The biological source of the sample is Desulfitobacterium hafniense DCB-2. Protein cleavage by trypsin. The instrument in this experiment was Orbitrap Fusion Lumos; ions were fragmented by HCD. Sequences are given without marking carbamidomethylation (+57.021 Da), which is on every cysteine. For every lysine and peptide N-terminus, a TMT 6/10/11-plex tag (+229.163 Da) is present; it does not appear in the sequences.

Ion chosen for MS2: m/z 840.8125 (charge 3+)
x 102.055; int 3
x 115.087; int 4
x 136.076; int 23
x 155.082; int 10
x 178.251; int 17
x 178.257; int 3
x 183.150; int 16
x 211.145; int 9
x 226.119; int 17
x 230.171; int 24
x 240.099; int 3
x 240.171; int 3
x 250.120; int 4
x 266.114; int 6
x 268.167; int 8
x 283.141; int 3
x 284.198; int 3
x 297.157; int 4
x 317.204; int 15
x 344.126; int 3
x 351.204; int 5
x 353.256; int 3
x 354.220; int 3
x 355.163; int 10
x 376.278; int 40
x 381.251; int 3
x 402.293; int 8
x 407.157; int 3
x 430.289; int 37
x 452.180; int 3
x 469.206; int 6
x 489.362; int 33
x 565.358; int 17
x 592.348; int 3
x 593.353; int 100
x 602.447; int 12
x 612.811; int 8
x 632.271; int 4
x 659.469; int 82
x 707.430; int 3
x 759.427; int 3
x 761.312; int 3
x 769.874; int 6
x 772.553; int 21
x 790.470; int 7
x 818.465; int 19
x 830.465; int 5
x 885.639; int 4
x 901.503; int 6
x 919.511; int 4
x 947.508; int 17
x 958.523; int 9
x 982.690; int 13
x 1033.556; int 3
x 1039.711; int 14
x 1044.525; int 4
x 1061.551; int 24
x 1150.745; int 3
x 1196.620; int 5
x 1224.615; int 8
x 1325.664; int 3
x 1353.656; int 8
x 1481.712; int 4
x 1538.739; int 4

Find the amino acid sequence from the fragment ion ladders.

In neutral form, the 3+ precursor at m/z 840.8125 has a mass of 2519.416 Da.

y series, read from the C-terminus, starting from water plus a proton (19.018):
y1 376.278: +357.260 = K(+229.16)
y2 489.362: +113.084 = L/I
y3 602.447: +113.085 = L/I
y4 659.469: +57.022 = G
y5 772.553: +113.084 = L/I
y6 885.639: +113.086 = L/I
y7 982.690: +97.051 = P
y8 1039.711: +57.021 = G
Last y ion to whole peptide (MH+): 1480.71 = a stretch of undetermined residues

Start at 1.007 (a proton) and follow the b series from the N-terminus:
b1 317.204: +316.197 = S with the terminal +229.16
b2 430.289: +113.085 = L/I
b3 593.353: +163.064 = Y
b5 818.465: +225.112 = possibly P + Q
b6 947.508: +129.043 = E
b7 1061.551: +114.043 = N
b8 1224.615: +163.064 = Y
b9 1353.656: +129.041 = E
b10 1481.712: +128.056 = Q
b11 1538.739: +57.027 = G

Result: SLY(225.112 Da)ENYEQGPLLGLLK, incomplete where a mass is shown. Any L could be I.

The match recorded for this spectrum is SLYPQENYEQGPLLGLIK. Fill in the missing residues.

- PQ: calculated 225.111, observed 225.112
Calculated mass 2519.404 Da; observed 2519.416 Da.

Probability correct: 99%
Fragment matches:
593.353: b3
659.469: y4
376.278: y1
430.289: b2
489.362: y2
230.171: tag ion
1061.551: b7
136.076: Imm-Y
772.553: y5
818.465: b5
226.119: int PQ
947.508: b6
565.358: a3
183.150: int PL-28
317.204: b1
1039.711: y8
982.690: y7
602.447: y3
155.082: int GP
355.163: int PQE
211.145: int PL
1224.615: b8
1353.656: b9
268.167: int GPL
402.293: a2
790.470: a5
469.206: int PQEN
1196.620: a8
919.511: a6
1538.739: b11
1481.712: b10
1044.525: b7-17
885.639: y6
632.271: int PQENY
407.157: int ENY
1033.556: a7
381.251: int GPLL
1150.745: y9-17
283.141: int QGP
1325.664: a9
761.312: int PQENYE
102.055: Imm-E
284.198: int LLG